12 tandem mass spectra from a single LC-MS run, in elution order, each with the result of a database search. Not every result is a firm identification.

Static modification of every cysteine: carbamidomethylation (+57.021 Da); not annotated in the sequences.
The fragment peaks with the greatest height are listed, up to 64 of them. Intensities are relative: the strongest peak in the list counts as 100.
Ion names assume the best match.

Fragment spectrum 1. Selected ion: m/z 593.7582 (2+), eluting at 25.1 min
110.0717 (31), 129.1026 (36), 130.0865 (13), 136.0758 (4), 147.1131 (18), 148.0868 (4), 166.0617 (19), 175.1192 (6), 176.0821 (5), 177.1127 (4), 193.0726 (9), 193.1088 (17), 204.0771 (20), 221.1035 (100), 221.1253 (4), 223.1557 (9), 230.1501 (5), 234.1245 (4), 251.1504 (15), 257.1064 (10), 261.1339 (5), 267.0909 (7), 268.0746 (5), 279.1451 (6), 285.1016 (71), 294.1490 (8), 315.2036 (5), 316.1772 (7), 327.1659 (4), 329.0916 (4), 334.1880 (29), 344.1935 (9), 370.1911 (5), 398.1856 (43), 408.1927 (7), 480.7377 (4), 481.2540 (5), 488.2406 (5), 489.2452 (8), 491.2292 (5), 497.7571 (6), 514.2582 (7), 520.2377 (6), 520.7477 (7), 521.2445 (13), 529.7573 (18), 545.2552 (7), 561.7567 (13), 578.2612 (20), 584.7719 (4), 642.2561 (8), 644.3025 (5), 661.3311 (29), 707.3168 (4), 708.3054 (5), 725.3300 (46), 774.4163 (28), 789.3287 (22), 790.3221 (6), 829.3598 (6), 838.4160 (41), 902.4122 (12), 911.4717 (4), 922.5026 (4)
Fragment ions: 147.1131 -> y1, 642.2561 -> y5, 789.3287 -> y6, 902.4122 -> y7, 520.2377 -> y8++, 285.1016 -> b2, 398.1856 -> b3, 545.2552 -> b4, 129.1026 -> y1-H2O, 130.0865 -> y1-NH3, 221.1035 -> b2-CH4SO, 267.0909 -> b2-H2O, 334.1880 -> b3-CH4SO, 481.2540 -> b4-CH4SO, 257.1064 -> a2, 370.1911 -> a3, 561.7567 -> prec-CH4SO++, 110.0717 -> imm(H)
Peptide: M[Oxidation]HIFSM[Dioxidation]NMK
Confidence: uncertain
Alternative assignments: M[Oxidation]HIFSMNM[Dioxidation]K (uncertain)
Too few site-determining ions to place the modification firmly.

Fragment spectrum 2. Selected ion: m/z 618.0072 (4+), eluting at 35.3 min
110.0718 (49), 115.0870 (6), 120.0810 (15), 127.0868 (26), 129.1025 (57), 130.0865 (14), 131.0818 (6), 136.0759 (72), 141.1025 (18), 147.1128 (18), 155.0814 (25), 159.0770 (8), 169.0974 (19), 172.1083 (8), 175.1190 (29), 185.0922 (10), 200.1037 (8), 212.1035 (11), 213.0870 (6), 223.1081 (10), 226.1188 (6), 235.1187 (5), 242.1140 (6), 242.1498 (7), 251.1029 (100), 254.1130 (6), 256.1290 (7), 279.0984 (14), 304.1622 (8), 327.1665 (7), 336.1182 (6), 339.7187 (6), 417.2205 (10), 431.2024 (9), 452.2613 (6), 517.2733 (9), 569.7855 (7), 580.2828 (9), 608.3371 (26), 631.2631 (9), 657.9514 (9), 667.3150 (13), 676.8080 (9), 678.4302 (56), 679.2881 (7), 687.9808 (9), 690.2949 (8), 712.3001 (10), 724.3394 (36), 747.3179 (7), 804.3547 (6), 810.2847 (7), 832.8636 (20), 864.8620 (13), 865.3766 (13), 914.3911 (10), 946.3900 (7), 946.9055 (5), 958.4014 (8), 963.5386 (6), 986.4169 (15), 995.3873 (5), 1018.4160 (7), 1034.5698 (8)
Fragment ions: 175.1190 -> y1, 417.2205 -> y4, 580.2828 -> y5, 667.3150 -> y6, 724.3394 -> y7, 431.2024 -> y8++, 676.8080 -> y12++, 864.8620 -> y16++, 946.3900 -> y17++, 631.2631 -> y17+++, 1018.4160 -> y19++, 679.2881 -> y19+++, 279.0984 -> b2, 336.1182 -> b3, 832.8636 -> y16-CH4SO++, 914.3911 -> y17-CH4SO++, 986.4169 -> y19-CH4SO++, 251.1029 -> a2, 127.0868 -> internal-GP-CO, 155.0814 -> internal-GP, 212.1035 -> internal-GPG, 242.1140 -> internal-PGS, 110.0718 -> imm(H), 136.0759 -> imm(Y)
Peptide: DYGPGSYGGM[Oxidation]DRDYGHGSYGGQR isolated at M+1
Confidence: secure
Calculated monoisotopic mass: 2466.9883 Da | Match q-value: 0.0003

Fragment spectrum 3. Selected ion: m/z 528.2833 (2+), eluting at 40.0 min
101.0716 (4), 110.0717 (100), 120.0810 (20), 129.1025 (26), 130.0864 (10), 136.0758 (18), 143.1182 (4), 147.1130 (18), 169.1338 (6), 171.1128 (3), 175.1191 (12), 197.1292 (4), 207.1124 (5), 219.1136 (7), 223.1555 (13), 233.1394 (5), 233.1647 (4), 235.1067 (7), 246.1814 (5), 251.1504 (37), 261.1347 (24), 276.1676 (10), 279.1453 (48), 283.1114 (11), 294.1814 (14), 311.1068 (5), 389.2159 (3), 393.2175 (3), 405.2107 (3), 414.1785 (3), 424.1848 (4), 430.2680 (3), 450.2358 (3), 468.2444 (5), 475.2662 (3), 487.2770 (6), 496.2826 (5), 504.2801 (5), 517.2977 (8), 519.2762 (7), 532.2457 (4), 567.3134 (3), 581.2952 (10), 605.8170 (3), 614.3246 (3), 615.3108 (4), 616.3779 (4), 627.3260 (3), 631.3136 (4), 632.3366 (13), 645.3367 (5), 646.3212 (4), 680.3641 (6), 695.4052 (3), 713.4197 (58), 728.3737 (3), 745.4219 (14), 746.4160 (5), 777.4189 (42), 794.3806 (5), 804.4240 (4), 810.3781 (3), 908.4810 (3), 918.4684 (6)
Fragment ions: 147.1130 -> y1, 246.1814 -> y2, 393.2175 -> y3, 581.2952 -> y5, 680.3641 -> y6, 777.4189 -> y7, 389.2159 -> y7++, 279.1453 -> b2, 475.2662 -> b4, 810.3781 -> b7, 129.1025 -> y1-H2O, 130.0864 -> y1-NH3, 430.2680 -> y4-CH4SO, 517.2977 -> y5-CH4SO, 713.4197 -> y7-CH4SO, 261.1347 -> b2-H2O, 645.3367 -> b6-H2O, 251.1504 -> a2, 496.2826 -> prec-CH4SO++, 519.2762 -> prec-H2O++, 169.1338 -> internal-PV-CO, 197.1292 -> internal-PV, 532.2457 -> internal-PVSTM[Oxidation], 631.3136 -> internal-PVSTM[Oxidation]V, 110.0717 -> imm(H)
Peptide: [Formyl]-IHPVSTM[Oxidation]VK
Confidence: probable
Calculated monoisotopic mass: 1054.5481 Da | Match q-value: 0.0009

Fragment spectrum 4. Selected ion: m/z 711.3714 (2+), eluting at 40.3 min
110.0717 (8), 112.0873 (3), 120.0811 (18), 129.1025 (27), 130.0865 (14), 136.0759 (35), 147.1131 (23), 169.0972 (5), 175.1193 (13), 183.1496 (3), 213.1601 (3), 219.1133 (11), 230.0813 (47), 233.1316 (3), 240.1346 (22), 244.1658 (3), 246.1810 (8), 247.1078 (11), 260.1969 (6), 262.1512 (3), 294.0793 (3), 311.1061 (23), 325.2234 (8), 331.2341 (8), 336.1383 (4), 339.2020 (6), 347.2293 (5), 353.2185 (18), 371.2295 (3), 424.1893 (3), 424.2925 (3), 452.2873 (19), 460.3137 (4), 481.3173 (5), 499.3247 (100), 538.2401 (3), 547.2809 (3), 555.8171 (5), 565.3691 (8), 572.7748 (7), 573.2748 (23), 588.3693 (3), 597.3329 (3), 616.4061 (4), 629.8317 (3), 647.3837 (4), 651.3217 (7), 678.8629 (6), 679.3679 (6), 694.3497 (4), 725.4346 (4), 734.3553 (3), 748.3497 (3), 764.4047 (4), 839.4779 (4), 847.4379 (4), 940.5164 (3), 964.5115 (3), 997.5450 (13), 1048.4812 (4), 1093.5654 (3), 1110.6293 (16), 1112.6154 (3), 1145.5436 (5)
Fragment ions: 147.1131 -> y1, 246.1810 -> y2, 347.2293 -> y3, 460.3137 -> y4, 588.3693 -> y5, 725.4346 -> y6, 839.4779 -> y7, 940.5164 -> y8, 997.5450 -> y9, 1110.6293 -> y10, 555.8171 -> y10++, 311.1061 -> b2, 424.1893 -> b3, 129.1025 -> y1-H2O, 130.0865 -> y1-NH3, 247.1078 -> b2-CH4SO, 110.0717 -> imm(H), 136.0759 -> imm(Y)
Peptide: YM[Oxidation]LGTNHQLTVK isolated at M+1
Confidence: secure
Calculated monoisotopic mass: 1419.7180 Da | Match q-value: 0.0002

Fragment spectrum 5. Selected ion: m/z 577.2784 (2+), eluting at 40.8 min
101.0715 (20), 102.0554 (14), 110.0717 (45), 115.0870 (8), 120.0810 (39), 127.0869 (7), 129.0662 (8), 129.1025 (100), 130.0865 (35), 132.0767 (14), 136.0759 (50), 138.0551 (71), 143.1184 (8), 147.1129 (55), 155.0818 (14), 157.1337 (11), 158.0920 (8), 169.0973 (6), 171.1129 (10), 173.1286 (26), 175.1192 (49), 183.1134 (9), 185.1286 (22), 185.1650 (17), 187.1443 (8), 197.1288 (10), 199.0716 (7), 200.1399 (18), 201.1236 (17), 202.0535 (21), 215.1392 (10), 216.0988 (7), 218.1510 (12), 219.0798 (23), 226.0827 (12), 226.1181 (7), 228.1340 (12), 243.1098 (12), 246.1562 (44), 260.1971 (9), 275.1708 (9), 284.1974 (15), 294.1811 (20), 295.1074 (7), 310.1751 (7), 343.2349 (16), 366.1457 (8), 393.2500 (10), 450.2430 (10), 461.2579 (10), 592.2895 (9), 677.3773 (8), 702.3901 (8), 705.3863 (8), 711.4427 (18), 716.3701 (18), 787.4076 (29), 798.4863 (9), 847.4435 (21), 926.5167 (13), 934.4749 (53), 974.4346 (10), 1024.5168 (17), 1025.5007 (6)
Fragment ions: 175.1192 -> y1, 246.1562 -> y2, 716.3701 -> y6, 787.4076 -> y7, 934.4749 -> y8, 219.0798 -> b2, 366.1457 -> b3, 158.0920 -> y1-NH3, 155.0818 -> b2-CH4SO, 101.0715 -> imm(Q), 120.0810 -> imm(F)
Peptide: AM[Oxidation]FANQLDAR isolated at M+1
Confidence: secure
Calculated monoisotopic mass: 1151.5393 Da | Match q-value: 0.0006

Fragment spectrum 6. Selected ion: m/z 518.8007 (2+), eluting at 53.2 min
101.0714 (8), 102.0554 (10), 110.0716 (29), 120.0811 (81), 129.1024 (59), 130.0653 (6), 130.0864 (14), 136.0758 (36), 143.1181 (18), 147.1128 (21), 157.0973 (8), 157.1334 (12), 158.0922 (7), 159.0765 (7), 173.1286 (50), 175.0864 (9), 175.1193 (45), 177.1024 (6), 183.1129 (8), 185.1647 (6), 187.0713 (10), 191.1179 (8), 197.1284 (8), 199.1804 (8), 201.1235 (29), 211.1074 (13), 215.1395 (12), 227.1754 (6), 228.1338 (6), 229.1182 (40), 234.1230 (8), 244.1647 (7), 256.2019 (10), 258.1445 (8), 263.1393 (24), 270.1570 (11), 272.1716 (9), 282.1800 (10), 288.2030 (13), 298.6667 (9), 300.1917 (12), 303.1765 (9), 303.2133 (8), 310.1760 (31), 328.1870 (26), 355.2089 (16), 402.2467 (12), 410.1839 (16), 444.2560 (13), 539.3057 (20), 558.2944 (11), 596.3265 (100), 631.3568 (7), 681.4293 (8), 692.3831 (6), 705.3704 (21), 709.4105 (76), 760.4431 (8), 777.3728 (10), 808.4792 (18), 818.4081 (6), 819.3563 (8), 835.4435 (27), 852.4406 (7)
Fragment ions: 175.1193 -> y1, 303.1765 -> y2, 402.2467 -> y3, 539.3057 -> y4, 270.1570 -> y4++, 596.3265 -> y5, 298.6667 -> y5++, 709.4105 -> y6, 355.2089 -> y6++, 808.4792 -> y7, 229.1182 -> b2, 328.1870 -> b3, 158.0922 -> y1-NH3, 692.3831 -> y6-NH3, 211.1074 -> b2-H2O, 310.1760 -> b3-H2O, 201.1235 -> a2, 300.1917 -> a3, 228.1338 -> internal-VQ, 101.0714 -> imm(Q), 110.0716 -> imm(H)
Peptide: [Formyl]-VTVLGHVQR
Confidence: favoured
Alternative assignments: VT[Formyl]VLGHVQR (outside chance)
Too few site-determining ions to place the modification firmly.

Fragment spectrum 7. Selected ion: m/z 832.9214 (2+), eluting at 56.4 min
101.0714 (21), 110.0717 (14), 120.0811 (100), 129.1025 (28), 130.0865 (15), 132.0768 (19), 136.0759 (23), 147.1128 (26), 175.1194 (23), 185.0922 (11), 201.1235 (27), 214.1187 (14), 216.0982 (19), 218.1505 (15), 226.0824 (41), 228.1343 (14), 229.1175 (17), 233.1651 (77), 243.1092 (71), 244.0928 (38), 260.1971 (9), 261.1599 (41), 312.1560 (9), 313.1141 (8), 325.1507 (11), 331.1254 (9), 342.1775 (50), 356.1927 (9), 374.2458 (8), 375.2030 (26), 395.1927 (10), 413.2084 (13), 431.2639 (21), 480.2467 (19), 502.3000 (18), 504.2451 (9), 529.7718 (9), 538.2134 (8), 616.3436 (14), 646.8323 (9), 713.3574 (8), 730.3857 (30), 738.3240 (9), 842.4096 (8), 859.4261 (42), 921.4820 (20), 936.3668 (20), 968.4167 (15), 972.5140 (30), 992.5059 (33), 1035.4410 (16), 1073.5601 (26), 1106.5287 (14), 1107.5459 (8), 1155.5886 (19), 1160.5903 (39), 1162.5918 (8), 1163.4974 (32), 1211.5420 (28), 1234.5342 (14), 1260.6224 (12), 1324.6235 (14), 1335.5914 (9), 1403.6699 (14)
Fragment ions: 147.1128 -> y1, 260.1971 -> y2, 431.2639 -> y4, 502.3000 -> y5, 616.3436 -> y6, 730.3857 -> y7, 859.4261 -> y8, 972.5140 -> y9, 1073.5601 -> y10, 1160.5903 -> y11, 1403.6699 -> y13, 261.1599 -> b2, 375.2030 -> b3, 504.2451 -> b4, 129.1025 -> y1-H2O, 130.0865 -> y1-NH3, 713.3574 -> y7-NH3, 233.1651 -> a2, 216.0982 -> internal-NE-CO, 226.0824 -> internal-NE-H2O, 228.1343 -> internal-LN, 243.1092 -> internal-NAG, 244.0928 -> internal-NE, 313.1141 -> internal-NES-H2O, 331.1254 -> internal-NES, 356.1927 -> internal-AGNL, 120.0811 -> imm(F)
Peptide: FLNESTLENNAGNLK isolated at M+1
Confidence: secure
Calculated monoisotopic mass: 1662.8213 Da | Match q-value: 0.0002

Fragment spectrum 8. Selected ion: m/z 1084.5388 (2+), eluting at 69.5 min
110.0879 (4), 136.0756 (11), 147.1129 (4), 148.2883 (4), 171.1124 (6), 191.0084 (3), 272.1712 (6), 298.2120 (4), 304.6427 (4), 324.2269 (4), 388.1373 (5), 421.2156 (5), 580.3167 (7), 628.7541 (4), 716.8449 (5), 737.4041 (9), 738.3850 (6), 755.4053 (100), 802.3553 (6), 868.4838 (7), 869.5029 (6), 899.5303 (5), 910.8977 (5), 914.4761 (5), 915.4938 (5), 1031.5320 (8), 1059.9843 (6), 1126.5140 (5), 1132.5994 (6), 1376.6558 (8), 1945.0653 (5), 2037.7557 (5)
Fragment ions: 755.4053 -> y7, 868.4838 -> y8, 1031.5320 -> y9, 1132.5994 -> y10, 1376.6558 -> y12, 421.2156 -> b4, 737.4041 -> y7-H2O, 738.3850 -> y7-NH3, 171.1124 -> internal-IG, 136.0756 -> imm(Y)
Peptide: YSIGLEQDETYIPPGESLR isolated at M+1
Confidence: probable
Calculated monoisotopic mass: 2166.0481 Da | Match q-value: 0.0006

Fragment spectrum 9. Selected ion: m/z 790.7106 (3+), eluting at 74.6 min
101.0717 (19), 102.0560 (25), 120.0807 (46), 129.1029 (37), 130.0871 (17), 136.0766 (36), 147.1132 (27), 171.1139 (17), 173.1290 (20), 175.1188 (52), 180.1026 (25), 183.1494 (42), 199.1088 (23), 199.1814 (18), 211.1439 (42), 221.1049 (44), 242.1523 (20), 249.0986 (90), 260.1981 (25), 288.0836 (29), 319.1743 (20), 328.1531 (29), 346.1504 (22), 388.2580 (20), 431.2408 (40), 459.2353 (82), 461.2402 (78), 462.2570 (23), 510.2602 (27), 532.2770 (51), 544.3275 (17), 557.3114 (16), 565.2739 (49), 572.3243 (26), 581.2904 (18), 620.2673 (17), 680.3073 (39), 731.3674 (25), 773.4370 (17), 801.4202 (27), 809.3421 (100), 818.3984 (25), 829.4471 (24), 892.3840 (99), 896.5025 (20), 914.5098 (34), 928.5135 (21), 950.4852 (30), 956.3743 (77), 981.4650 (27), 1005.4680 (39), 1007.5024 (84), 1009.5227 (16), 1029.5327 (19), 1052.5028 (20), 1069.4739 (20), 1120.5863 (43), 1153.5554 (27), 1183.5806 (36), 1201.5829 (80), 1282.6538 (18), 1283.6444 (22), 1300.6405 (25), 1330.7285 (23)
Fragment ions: 175.1188 -> y1, 565.2739 -> y4, 680.3073 -> y5, 809.3421 -> y6, 956.3743 -> y7, 1069.4739 -> y8, 557.3114 -> b5, 801.4202 -> b7, 914.5098 -> b8, 1029.5327 -> b9, 1201.5829 -> b11, 1300.6405 -> b12, 892.3840 -> y7-CH4SO, 1005.4680 -> y8-CH4SO, 319.1743 -> b6-NH3++, 896.5025 -> b8-H2O, 1183.5806 -> b11-H2O, 1282.6538 -> b12-H2O, 1283.6444 -> b12-NH3, 102.0560 -> a1, 288.0836 -> internal-N[Deamidated]GD, 120.0807 -> imm(F)
Peptide: ESAIRPFIN[Deamidated]GDVIM[Oxidation]EDFNER isolated at M+1
Confidence: probable
Calculated monoisotopic mass: 2368.1005 Da

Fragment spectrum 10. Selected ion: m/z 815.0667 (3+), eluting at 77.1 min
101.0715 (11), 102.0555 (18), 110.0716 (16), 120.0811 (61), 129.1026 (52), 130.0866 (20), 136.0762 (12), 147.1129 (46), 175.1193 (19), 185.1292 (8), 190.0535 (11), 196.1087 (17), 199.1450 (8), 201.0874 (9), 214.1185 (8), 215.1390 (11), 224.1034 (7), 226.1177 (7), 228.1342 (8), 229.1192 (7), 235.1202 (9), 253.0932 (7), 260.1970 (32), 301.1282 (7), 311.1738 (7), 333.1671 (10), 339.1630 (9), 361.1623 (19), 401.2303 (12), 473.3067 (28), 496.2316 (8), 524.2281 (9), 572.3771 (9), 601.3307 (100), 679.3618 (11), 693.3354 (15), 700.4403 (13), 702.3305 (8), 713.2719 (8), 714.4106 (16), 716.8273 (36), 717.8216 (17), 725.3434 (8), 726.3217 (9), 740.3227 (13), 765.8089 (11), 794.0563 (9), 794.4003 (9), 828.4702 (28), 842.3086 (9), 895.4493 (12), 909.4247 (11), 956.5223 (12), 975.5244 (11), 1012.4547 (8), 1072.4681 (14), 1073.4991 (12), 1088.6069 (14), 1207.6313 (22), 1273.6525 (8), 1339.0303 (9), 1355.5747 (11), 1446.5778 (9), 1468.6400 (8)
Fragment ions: 147.1129 -> y1, 260.1970 -> y2, 473.3067 -> y4, 572.3771 -> y5, 700.4403 -> y6, 975.5244 -> y8, 1088.6069 -> y9, 725.3434 -> b8, 1355.5747 -> b14, 1468.6400 -> b15, 129.1026 -> y1-H2O, 130.0866 -> y1-NH3, 226.1177 -> b2-NH3, 726.3217 -> b15-NH3++, 214.1185 -> internal-GVG, 101.0715 -> imm(Q), 102.0555 -> imm(E)
Peptide: KNPGVGN[Deamidated]GDDEAAELM[Oxidation]QQVNVLK
Confidence: favoured
Alternative assignments: KN[Deamidated]PGVGNGDDEAAELM[Oxidation]QQVNVLK (outside chance)
Too few site-determining ions to place the modification firmly.

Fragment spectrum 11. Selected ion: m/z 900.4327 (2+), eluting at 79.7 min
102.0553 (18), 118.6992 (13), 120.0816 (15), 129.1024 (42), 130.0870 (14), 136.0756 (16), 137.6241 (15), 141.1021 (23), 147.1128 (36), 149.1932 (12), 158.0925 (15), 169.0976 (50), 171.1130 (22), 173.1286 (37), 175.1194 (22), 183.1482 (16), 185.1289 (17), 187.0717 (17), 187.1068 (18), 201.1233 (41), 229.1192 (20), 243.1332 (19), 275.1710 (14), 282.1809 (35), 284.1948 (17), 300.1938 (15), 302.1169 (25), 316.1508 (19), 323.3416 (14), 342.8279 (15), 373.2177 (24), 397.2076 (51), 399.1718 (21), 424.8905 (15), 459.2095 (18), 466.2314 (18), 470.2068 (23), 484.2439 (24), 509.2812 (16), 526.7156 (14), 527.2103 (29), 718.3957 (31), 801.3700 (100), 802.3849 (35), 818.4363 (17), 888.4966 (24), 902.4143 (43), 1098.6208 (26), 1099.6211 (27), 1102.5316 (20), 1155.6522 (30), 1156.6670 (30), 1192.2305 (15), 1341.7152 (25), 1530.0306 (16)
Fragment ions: 147.1128 -> y1, 275.1710 -> y2, 801.3700 -> y7, 902.4143 -> y8, 1102.5316 -> y10, 302.1169 -> b2, 399.1718 -> b3, 470.2068 -> b4, 129.1024 -> y1-H2O, 130.0870 -> y1-NH3, 282.1809 -> internal-IPA, 316.1508 -> internal-LDS, 397.2076 -> internal-PALD, 527.2103 -> internal-PANED, 102.0553 -> imm(E)
Peptide: [Formyl]-CIPALDSLTPANEDQK
Confidence: probable
Calculated monoisotopic mass: 1798.8407 Da | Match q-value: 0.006

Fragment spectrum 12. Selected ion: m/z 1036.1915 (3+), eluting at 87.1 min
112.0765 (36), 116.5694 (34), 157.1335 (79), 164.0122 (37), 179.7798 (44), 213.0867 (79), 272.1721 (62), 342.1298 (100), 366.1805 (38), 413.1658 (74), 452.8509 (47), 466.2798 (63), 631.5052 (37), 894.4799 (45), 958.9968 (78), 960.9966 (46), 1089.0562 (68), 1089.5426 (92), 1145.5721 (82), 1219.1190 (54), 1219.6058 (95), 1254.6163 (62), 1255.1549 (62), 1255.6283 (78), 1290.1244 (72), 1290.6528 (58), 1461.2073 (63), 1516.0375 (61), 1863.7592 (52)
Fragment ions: 272.1721 -> y2, 466.2798 -> y4, 894.4799 -> y17++, 958.9968 -> y18++, 1089.0562 -> y20++, 1145.5721 -> y21++, 1219.1190 -> y22++, 1254.6163 -> y23++, 157.1335 -> a2, 342.1298 -> internal-PDE, 413.1658 -> internal-PDEA
Peptide: ALPDEAAFIEMEIEATNGAVPQGQRPPPR isolated at M+2
Confidence: probable
Calculated monoisotopic mass: 3103.5397 Da | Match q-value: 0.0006

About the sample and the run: Organism: Homo sapiens. VCaP cells lysed in 5% SDS, trypsin digestion (S-trap), high-pH reverse phase fractionation into 6 fractions, 2 h nanoLC-MS/MS on Q Exactive Plus, label-free quantification with MaxQuant. The sample: strain: VCaP; material: prostate cancer cell line. Protein digestion was performed with trypsin. Precursors were fragmented using HCD; instrument: Q Exactive Plus.